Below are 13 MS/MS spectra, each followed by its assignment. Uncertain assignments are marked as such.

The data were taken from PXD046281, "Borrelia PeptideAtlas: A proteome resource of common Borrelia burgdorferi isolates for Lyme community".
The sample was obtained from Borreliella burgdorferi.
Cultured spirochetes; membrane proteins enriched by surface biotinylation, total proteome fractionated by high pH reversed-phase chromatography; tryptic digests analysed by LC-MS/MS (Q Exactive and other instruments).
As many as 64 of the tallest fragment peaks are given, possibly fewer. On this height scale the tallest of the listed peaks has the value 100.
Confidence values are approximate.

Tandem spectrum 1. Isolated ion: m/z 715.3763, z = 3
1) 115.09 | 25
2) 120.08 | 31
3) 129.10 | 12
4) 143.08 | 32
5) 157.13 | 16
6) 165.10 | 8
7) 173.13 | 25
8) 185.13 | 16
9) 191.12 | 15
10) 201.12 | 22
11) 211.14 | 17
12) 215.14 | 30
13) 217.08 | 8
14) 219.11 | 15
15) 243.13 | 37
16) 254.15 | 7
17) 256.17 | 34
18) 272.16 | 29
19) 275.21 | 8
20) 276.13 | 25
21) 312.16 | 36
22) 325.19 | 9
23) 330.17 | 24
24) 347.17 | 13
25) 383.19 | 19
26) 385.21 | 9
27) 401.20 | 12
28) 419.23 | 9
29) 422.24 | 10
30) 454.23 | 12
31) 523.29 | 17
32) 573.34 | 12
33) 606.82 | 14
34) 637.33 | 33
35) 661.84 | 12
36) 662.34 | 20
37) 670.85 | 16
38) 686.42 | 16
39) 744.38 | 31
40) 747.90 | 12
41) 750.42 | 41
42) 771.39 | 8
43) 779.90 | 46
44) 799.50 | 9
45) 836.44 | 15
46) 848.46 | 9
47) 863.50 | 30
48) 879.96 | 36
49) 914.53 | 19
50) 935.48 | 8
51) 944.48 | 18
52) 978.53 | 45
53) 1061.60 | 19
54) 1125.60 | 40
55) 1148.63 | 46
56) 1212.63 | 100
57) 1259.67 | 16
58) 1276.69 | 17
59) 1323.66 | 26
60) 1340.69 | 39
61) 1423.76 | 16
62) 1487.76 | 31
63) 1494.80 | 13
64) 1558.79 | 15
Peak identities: a(2)+ 115.09 | imm. F 120.08 | y(1)-H2O+ 129.10 | b(2)+ 143.08 | internal AL-CO 157.13 | internal SI-CO 173.13 | internal AL 185.13 | internal AF-CO 191.12 | internal SI 201.12 | internal LE-CO 215.14 | internal ES 217.08 | internal AF 219.11 | internal LE 243.13 | internal SIA-H2O 254.15 | b(3)+ 256.17 | internal SIA 272.16 | y(2)+ 275.21 | internal FQ 276.13 | internal LES-H2O 312.16 | internal LES 330.17 | internal AFQ 347.17 | b(4)+ 385.21 | internal ALES 401.20 | internal SIAF 419.23 | y(3)+ 422.24 | b(5)-H2O+ 454.23 | y(4)+ 523.29 | y(5)-CH4SO+ 573.34 | y(10)++ 606.82 | y(5)+ 637.33 | y(11)-H2O++ 661.84 | y(11)-NH3++ 662.34 | y(11)++ 670.85 | y(6)-CH4SO+ 686.42 | y(12)++ 744.38 | y(13)-CH4SO++ 747.90 | y(6)+ 750.42 | y(13)-NH3++ 771.39 | y(13)++ 779.90 | y(7)-CH4SO+ 799.50 | y(14)++ 836.44 | y(7)+ 863.50 | y(15)++ 879.96 | y(8)-CH4SO+ 914.53 | y(16)-H2O++ 935.48 | y(16)++ 944.48 | y(8)+ 978.53 | y(9)-CH4SO+ 1061.60 | y(9)+ 1125.60 | y(10)-CH4SO+ 1148.63 | y(10)+ 1212.63 | y(11)-CH4SO+ 1276.69 | y(11)-NH3+ 1323.66 | y(11)+ 1340.69 | y(12)-CH4SO+ 1423.76 | y(12)+ 1487.76 | y(13)-CH4SO+ 1494.80 | y(13)+ 1558.79
Best candidate: AALESIAFQSFDILNTM(+15.99)KK as its M+1 isotope (confidence 99%)
Modified residues: oxidation on M17

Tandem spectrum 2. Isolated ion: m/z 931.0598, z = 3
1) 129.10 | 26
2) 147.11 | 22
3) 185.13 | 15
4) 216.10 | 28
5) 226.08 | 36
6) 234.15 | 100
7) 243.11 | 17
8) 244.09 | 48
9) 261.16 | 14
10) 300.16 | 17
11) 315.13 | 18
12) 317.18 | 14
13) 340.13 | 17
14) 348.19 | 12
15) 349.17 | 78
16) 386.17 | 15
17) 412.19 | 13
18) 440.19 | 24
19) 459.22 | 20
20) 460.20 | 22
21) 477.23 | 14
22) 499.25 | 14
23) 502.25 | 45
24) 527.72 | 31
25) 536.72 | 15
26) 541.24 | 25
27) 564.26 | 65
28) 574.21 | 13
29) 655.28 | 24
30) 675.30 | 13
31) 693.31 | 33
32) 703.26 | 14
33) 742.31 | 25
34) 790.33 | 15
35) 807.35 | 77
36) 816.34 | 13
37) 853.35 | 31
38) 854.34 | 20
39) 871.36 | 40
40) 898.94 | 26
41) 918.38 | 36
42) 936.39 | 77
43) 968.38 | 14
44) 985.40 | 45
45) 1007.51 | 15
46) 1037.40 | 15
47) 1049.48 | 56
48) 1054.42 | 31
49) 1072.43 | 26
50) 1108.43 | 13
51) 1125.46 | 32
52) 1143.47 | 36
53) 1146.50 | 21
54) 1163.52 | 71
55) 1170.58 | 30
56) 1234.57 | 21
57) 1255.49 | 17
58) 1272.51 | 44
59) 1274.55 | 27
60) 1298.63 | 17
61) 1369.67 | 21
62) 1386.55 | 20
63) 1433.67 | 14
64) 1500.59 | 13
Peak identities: y(1)-H2O+ 129.10 | y(1)+ 147.11 | b(2)+ 216.10 | internal EN-H2O 226.08 | y(2)+ 234.15 | internal NQ 243.11 | internal EN 244.09 | internal AEN 315.13 | y(3)+ 349.17 | a(4)+ 412.19 | b(4)+ 440.19 | y(4)-H2O+ 459.22 | y(4)-NH3+ 460.20 | y(4)+ 477.23 | b(10)-H2O++ 527.72 | b(10)++ 536.72 | b(5)+ 541.24 | y(5)+ 564.26 | b(6)+ 655.28 | y(6)-H2O+ 675.30 | y(6)+ 693.31 | b(7)+ 742.31 | y(7)-NH3+ 790.33 | y(7)+ 807.35 | y(14)-NH3++ 816.34 | b(8)-H2O+ 853.35 | b(8)-H2O+ isotope 854.34 | b(8)+ 871.36 | y(8)-H2O+ 918.38 | y(8)+ 936.39 | b(9)+ 985.40 | y(9)+ 1049.48 | b(10)-H2O+ 1054.42 | b(10)+ 1072.43 | b(11)-H2O+ 1125.46 | b(11)+ 1143.47 | y(10)-NH3+ 1146.50 | y(10)+ 1163.52 | b(12)-NH3+ 1255.49 | b(12)+ 1272.51 | y(11)-NH3+ 1274.55 | b(13)+ 1386.55 | b(14)+ 1500.59
Best candidate: TNSHTNSENSAENNQNLENESQN(+0.98)SK (confidence 95%)
Modified residues: deamidation on N23

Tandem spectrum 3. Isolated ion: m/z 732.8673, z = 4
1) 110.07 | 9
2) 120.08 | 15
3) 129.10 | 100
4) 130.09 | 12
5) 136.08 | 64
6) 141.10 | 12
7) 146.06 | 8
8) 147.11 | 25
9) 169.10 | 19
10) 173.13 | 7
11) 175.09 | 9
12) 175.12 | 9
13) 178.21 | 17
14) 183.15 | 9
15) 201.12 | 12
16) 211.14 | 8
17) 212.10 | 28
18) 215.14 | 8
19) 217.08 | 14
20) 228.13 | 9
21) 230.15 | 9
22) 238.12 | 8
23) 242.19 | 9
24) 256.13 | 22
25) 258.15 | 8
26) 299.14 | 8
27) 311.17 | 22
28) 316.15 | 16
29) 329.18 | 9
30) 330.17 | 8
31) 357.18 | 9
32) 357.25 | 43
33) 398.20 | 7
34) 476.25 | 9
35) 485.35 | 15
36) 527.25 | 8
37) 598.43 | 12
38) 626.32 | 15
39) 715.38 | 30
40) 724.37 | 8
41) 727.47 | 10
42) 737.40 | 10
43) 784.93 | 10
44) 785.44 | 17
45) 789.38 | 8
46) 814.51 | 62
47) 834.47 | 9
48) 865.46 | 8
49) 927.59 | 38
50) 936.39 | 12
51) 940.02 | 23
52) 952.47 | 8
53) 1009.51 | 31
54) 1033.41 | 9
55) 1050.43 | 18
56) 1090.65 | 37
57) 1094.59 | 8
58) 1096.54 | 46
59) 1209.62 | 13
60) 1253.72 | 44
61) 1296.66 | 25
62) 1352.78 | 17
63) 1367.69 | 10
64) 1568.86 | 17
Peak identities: y(1)-H2O+ 129.10 | y(1)-NH3+ 130.09 | imm. Y 136.08 | y(1)+ 147.11 | y(2)-H2O+ 242.19 | internal SPN 299.14 | internal PNV 311.17 | internal VSE 316.15 | internal LSE 330.17 | y(3)+ 357.25 | internal SPNV 398.20 | y(4)+ 485.35 | internal YYLS 527.25 | y(5)+ 598.43 | internal PNVSEV 626.32 | y(6)+ 727.47 | y(13)++ 784.93 | y(13)++ isotope 785.44 | y(7)+ 814.51 | y(14)++ 834.47 | y(8)+ 927.59 | y(16)++ 940.02 | y(9)+ 1090.65 | y(10)+ 1253.72 | y(11)+ 1352.78 | y(13)+ 1568.86
Best candidate: (+42.01)-NDKW(+15.99)TGW(+15.99)SPNVSEVYYLSELKPIK as its M+1 isotope (confidence 80%); (+42.01)-N(+0.98)DKW(+15.99)TGW(+15.99)SPNVSEVYYLSELKPIK (confidence 10%)

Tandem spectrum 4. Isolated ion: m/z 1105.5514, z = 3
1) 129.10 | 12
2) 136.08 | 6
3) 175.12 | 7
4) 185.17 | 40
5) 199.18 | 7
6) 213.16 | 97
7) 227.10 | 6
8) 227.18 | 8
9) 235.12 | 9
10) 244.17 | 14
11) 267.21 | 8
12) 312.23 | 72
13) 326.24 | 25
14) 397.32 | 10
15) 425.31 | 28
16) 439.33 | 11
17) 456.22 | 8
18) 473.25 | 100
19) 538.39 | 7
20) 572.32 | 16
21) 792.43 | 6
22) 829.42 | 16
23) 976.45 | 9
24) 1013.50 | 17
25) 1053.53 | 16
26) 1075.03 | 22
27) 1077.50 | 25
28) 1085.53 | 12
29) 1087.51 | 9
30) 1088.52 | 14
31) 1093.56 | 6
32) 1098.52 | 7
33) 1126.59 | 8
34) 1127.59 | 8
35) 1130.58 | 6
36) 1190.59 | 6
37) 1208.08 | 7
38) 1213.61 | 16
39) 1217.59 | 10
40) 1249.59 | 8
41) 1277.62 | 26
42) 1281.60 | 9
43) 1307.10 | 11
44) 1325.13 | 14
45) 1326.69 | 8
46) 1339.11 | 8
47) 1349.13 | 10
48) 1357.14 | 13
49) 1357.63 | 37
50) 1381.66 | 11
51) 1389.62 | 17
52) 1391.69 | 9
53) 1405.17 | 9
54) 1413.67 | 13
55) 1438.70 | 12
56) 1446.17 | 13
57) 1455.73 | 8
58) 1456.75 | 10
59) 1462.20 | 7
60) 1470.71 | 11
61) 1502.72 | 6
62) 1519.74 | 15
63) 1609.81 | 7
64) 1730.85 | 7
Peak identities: no assignments
Best candidate: unidentified

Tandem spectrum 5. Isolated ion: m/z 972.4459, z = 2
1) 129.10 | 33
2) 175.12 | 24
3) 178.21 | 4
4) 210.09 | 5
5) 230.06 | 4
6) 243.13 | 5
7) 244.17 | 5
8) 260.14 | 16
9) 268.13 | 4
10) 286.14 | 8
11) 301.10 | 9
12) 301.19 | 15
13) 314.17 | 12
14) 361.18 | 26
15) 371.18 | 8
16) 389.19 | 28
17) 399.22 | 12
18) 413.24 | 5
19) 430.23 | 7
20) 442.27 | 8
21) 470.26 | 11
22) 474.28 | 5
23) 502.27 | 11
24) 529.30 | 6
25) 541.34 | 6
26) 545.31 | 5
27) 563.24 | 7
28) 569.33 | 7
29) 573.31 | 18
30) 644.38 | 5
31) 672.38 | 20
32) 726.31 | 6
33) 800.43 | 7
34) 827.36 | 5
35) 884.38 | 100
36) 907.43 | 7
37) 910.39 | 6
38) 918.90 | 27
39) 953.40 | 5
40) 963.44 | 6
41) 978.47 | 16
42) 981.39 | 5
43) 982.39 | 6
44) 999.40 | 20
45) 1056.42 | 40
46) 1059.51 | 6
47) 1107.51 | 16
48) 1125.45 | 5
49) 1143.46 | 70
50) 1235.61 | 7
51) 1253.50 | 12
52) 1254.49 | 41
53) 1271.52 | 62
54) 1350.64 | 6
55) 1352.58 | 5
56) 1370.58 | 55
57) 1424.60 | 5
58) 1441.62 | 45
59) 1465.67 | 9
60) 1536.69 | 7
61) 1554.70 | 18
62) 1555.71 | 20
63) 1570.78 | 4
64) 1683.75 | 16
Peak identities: y(1)+ 175.12 | internal EL 243.13 | b(2)+ 260.14 | internal ELA 314.17 | y(3)+ 361.18 | b(3)-H2O+ 371.18 | b(3)+ 389.19 | internal ELAV 413.24 | internal KELA 442.27 | a(4)+ 474.28 | b(4)+ 502.27 | a(5)+ 545.31 | y(5)+ 563.24 | b(5)+ 573.31 | a(6)+ 644.38 | b(6)+ 672.38 | y(6)+ 726.31 | b(7)+ 800.43 | y(7)+ 827.36 | y(8)+ 884.38 | p-NH3++ 963.44 | y(9)-H2O+ 981.39 | y(9)-NH3+ 982.39 | y(9)+ 999.40 | y(10)+ 1056.42 | b(10)+ 1059.51 | y(11)-H2O+ 1125.45 | y(11)+ 1143.46 | y(12)-H2O+ 1253.50 | y(12)-NH3+ 1254.49 | y(12)+ 1271.52 | y(13)-H2O+ 1352.58 | y(13)+ 1370.58 | y(14)-NH3+ 1424.60 | y(14)+ 1441.62 | y(15)-H2O+ 1536.69 | y(15)+ 1554.70 | y(15)+ isotope 1555.71 | y(16)+ 1683.75
Best candidate: MKELAVQSGN(+0.98)GTYSDADR as its M+1 isotope (confidence 99%)
Modified residues: deamidation on N10

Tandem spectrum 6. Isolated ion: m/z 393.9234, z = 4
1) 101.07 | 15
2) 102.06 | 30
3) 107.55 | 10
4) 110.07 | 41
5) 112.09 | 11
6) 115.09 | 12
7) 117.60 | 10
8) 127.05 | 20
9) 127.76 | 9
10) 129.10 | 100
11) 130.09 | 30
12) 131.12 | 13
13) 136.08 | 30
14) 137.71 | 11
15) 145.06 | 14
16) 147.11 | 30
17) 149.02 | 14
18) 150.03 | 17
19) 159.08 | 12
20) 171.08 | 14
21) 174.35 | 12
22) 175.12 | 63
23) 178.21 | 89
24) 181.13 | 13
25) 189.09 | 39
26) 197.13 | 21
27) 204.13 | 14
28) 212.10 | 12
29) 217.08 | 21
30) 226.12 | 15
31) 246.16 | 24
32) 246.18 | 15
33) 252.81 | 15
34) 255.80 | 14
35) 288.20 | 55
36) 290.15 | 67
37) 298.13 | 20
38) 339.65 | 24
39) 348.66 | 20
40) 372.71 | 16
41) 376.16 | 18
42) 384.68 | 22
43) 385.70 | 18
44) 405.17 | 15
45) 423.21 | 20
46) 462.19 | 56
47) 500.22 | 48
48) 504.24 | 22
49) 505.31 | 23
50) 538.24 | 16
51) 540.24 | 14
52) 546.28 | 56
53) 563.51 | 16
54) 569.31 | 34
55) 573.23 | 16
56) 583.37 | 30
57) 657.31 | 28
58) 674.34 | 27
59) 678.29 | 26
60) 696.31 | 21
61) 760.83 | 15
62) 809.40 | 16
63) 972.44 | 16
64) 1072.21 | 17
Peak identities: no assignments
Best candidate: not identified

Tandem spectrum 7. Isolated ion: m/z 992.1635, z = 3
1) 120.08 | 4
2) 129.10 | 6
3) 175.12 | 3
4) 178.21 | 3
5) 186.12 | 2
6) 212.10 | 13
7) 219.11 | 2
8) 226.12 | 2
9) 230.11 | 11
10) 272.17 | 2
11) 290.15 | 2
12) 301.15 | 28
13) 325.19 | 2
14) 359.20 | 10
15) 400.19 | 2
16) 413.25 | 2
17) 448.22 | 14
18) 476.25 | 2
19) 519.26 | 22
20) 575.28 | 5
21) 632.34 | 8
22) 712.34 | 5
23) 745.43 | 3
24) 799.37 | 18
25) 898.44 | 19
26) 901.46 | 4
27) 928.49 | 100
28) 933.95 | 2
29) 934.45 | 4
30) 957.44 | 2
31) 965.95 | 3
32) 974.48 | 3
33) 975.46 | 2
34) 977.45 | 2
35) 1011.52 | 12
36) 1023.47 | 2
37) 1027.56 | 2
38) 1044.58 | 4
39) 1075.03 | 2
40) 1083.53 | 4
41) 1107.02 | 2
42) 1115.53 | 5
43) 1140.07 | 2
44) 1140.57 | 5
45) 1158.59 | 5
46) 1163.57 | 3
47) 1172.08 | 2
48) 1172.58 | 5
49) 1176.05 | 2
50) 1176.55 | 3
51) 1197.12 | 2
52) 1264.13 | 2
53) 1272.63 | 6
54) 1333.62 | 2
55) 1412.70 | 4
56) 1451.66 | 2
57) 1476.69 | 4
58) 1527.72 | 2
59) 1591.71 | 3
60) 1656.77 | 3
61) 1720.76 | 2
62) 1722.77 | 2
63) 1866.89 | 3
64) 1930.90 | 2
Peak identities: imm. F 120.08 | y(1)+ 175.12 | y(2)+ 272.17 | internal AFA 290.15 | internal NPI 325.19 | y(3)+ 359.20 | y(7)++ 400.19 | internal IGKN 413.25 | y(5)+ 575.28 | y(6)+ 712.34 | y(7)+ 799.37 | y(8)+ 898.44 | y(17)-CH4SO++ 933.95 | y(17)-CH4SO++ isotope 934.45 | y(17)-NH3++ 957.44 | y(17)++ 965.95 | y(9)+ 1011.52 | y(20)-CH4SO++ 1083.53 | y(20)-NH3++ 1107.02 | y(20)++ 1115.53 | y(21)-CH4SO++ 1140.07 | y(10)-H2O+ 1140.57 | y(10)+ 1158.59 | y(21)++ 1172.08 | y(21)++ isotope 1172.58 | y(23)++ 1264.13 | y(11)+ 1272.63 | y(13)-CH4SO+ 1412.70 | y(13)+ 1476.69 | y(14)-CH4SO+ 1527.72 | y(14)+ 1591.71 | y(15)-CH4SO+ 1656.77 | y(15)+ 1720.76 | y(17)-CH4SO+ 1866.89 | y(17)+ 1930.90
Best candidate: (+42.01)-SVAFAIIGKNPIEDGM(+15.99)NFIVSHTDSPR as its M+1 isotope (confidence 70%); (+42.01)-SVAFAIIGKN(+0.98)PIEDGM(+15.99)NFIVSHTDSPR (confidence 20%)

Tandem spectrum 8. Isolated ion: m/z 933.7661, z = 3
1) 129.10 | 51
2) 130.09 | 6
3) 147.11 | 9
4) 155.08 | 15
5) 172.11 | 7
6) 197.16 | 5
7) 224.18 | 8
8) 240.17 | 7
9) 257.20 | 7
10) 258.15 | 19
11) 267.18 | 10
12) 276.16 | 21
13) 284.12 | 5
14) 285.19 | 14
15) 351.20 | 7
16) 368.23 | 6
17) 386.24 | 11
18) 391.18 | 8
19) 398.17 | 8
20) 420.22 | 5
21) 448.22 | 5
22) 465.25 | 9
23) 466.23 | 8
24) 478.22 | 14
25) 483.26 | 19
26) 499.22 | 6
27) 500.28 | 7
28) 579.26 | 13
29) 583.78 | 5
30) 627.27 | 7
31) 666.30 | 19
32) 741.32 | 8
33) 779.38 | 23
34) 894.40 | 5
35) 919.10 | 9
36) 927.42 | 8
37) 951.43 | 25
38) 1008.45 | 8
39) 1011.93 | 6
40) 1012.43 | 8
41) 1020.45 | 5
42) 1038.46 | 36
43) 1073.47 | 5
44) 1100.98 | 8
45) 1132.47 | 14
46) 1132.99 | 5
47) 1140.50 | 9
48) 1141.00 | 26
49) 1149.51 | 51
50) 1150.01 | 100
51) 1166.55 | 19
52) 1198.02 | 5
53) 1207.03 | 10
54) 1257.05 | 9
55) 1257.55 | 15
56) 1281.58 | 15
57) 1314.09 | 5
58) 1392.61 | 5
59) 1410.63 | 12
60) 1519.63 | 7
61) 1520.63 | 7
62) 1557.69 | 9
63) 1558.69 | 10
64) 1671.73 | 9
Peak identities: no assignments
Best candidate: no reliable match

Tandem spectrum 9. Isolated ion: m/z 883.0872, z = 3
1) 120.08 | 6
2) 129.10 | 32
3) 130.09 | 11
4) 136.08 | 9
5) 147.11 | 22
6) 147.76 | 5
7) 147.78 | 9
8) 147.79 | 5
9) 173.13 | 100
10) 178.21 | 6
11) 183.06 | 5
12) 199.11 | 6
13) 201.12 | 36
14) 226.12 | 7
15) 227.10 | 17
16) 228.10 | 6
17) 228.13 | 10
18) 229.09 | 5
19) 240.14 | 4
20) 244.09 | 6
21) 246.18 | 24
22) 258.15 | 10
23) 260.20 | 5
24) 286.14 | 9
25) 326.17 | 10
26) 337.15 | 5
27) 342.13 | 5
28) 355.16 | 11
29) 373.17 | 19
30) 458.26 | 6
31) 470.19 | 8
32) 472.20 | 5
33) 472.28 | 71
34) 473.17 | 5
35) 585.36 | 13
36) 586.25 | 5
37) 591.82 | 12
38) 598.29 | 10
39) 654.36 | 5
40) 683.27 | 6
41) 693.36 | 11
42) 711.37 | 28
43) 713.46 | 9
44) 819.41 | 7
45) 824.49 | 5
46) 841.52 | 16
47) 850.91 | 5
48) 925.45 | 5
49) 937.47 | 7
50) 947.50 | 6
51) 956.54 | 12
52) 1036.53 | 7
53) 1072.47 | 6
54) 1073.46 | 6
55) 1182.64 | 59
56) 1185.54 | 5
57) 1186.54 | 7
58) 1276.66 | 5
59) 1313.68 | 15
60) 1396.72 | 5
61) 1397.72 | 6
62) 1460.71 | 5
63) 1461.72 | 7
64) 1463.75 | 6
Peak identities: no assignments
Best candidate: unassigned

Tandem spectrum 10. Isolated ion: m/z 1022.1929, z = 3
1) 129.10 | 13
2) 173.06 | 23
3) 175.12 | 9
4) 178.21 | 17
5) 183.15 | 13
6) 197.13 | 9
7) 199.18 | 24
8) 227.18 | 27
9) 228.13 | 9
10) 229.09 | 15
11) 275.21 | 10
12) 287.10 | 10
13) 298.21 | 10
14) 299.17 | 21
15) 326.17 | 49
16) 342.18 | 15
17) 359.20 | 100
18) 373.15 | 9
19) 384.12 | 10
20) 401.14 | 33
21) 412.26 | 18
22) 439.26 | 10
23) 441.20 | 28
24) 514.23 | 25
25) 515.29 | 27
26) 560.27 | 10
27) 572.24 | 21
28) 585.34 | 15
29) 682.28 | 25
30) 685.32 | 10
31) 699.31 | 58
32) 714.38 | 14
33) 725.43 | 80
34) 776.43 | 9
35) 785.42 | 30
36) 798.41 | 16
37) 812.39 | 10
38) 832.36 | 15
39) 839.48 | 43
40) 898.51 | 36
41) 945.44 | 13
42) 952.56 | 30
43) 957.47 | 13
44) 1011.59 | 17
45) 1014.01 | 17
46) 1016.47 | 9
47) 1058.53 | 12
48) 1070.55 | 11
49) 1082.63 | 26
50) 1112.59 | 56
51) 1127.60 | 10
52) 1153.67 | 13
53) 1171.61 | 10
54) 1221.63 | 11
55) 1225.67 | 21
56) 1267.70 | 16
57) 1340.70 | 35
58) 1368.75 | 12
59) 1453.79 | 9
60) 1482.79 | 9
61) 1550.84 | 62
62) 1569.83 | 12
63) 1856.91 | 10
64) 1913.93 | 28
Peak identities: no assignments
Best candidate: unknown

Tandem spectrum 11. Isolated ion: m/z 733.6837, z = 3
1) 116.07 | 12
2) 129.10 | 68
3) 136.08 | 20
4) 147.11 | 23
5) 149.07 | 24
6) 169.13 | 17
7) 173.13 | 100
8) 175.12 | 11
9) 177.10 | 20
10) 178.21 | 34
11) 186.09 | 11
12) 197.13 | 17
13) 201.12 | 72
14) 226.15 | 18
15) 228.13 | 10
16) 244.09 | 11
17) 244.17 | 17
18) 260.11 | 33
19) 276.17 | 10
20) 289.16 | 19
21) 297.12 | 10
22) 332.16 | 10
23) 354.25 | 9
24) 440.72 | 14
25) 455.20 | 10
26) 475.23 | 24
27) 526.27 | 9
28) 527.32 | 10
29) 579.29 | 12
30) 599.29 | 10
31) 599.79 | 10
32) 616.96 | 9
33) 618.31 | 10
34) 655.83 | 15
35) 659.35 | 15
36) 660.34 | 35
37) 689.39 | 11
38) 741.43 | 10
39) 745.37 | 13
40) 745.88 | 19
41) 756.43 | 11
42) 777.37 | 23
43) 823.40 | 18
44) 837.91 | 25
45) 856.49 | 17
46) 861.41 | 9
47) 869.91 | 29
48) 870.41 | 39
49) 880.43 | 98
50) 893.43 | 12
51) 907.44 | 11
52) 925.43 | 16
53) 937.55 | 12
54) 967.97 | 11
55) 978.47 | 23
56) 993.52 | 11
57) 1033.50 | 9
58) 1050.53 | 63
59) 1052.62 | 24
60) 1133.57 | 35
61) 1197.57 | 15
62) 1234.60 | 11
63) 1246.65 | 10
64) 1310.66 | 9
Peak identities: imm. Y 136.08 | a(2)+ 173.13 | y(1)+ 175.12 | internal QG 186.09 | b(2)+ 201.12 | internal GIG 228.13 | internal EN 244.09 | internal MQ 260.11 | y(2)+ 289.16 | b(3)+ 332.16 | y(8)++ 440.72 | y(4)+ 475.23 | y(11)++ 599.29 | y(11)++ isotope 599.79 | y(12)++ 655.83 | y(6)+ 660.34 | y(15)-CH4SO++ 745.37 | y(15)-CH4SO++ isotope 745.88 | y(15)++ 777.37 | y(7)+ 823.40 | y(17)-CH4SO++ 837.91 | y(17)++ 869.91 | y(17)++ isotope 870.41 | y(8)+ 880.43 | y(18)-NH3++ 925.43 | y(9)+ 993.52 | y(10)-NH3+ 1033.50 | y(10)+ 1050.53 | y(11)-CH4SO+ 1133.57 | y(11)+ 1197.57 | y(12)-CH4SO+ 1246.65 | y(12)+ 1310.66
Best candidate: SIMQGQGDALM(+15.99)GIGYGKGENR as its M+1 isotope (confidence 98%)
Modified residues: oxidation on M11

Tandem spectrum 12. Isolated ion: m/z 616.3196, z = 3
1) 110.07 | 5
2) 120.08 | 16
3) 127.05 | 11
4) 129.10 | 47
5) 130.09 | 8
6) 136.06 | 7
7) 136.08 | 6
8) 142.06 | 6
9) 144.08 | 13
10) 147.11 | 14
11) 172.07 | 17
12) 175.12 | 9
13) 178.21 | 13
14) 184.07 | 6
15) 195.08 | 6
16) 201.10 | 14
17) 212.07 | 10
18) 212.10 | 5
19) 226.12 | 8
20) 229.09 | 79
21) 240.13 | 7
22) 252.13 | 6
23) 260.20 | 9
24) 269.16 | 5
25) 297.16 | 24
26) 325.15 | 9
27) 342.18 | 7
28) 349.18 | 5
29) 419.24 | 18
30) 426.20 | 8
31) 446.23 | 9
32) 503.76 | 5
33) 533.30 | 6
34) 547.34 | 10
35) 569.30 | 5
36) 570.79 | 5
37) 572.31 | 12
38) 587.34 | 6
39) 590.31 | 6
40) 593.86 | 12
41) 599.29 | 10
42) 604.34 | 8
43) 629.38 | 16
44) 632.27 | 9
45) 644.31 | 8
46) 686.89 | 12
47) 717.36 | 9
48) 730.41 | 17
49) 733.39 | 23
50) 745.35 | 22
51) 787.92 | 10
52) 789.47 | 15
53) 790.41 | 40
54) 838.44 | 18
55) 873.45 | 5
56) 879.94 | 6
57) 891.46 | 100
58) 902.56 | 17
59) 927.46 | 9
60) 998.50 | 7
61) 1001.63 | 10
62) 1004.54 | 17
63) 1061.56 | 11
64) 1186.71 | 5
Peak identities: imm. F 120.08 | y(1)+ 175.12 | y(3)+ 419.24 | y(4)+ 547.34 | y(10)++ 593.86 | y(11)++ 629.38 | y(12)++ 686.89 | y(13)++ 730.41 | y(14)++ 787.92 | y(6)+ 789.47 | y(15)++ 838.44 | y(7)+ 902.56 | y(8)+ 1001.63 | y(10)+ 1186.71
Best candidate: (+42.01)-QTN(+0.98)SDAGQVINKKPFR as its M+1 isotope (confidence 95%)
Modified residues: acetylation on the N-terminus and deamidation on N3

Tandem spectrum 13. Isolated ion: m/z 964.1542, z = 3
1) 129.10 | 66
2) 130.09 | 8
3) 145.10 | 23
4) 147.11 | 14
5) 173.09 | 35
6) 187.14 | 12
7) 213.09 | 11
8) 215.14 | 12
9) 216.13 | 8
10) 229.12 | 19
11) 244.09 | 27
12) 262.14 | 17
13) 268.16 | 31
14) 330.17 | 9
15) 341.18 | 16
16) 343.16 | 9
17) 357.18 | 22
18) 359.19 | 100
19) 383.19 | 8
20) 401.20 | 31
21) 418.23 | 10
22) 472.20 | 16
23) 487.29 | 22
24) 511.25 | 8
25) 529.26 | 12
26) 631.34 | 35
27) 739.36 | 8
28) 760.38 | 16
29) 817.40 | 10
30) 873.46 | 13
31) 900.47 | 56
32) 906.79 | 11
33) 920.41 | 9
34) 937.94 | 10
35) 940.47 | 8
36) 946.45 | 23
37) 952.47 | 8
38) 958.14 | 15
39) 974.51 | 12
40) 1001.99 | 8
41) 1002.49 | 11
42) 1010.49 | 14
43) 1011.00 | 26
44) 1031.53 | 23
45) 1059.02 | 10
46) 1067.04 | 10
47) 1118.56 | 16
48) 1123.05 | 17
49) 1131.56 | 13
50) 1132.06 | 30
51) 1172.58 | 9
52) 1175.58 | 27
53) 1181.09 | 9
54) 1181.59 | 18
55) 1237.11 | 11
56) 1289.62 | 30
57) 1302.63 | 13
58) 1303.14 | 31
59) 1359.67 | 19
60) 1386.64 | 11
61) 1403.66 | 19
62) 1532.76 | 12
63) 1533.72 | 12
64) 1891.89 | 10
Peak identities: y(1)-H2O+ 129.10 | y(1)-NH3+ 130.09 | a(2)+ 145.10 | y(1)+ 147.11 | b(2)+ 173.09 | internal TI-CO 187.14 | internal PD 213.09 | internal TI 215.14 | internal SK 216.13 | internal ID 229.12 | internal DQ 244.09 | y(2)+ 262.14 | b(3)-H2O+ 268.16 | internal TID 330.17 | y(3)-H2O+ 341.18 | internal DQV 343.16 | internal IDQ 357.18 | y(3)+ 359.19 | b(4)-H2O+ 383.19 | b(4)+ 401.20 | internal DQVE 472.20 | y(4)+ 487.29 | b(5)-H2O+ 511.25 | b(5)+ 529.26 | y(6)+ 631.34 | b(7)-H2O+ 739.36 | y(7)+ 760.38 | y(8)+ 873.46 | y(19)-NH3++ 937.94 | y(19)++ 946.45 | p-NH3+++ 958.14 | y(9)+ 974.51 | y(20)++ 1010.49 | y(20)++ isotope 1011.00 | y(10)+ 1031.53 | y(21)++ 1067.04 | y(11)+ 1118.56 | y(22)-NH3++ 1123.05 | y(22)++ 1131.56 | y(22)++ isotope 1132.06 | y(23)-NH3++ 1172.58 | y(12)+ 1175.58 | y(23)++ 1181.09 | y(23)++ isotope 1181.59 | y(13)+ 1289.62 | y(25)++ 1302.63 | y(25)++ isotope 1303.14 | y(14)-NH3+ 1386.64 | y(14)+ 1403.66 | y(19)+ 1891.89
Best candidate: ATIDQVELKGTSDKNNGSGTLEGSKPDK as its M+1 isotope (confidence 90%)
Modified residues: none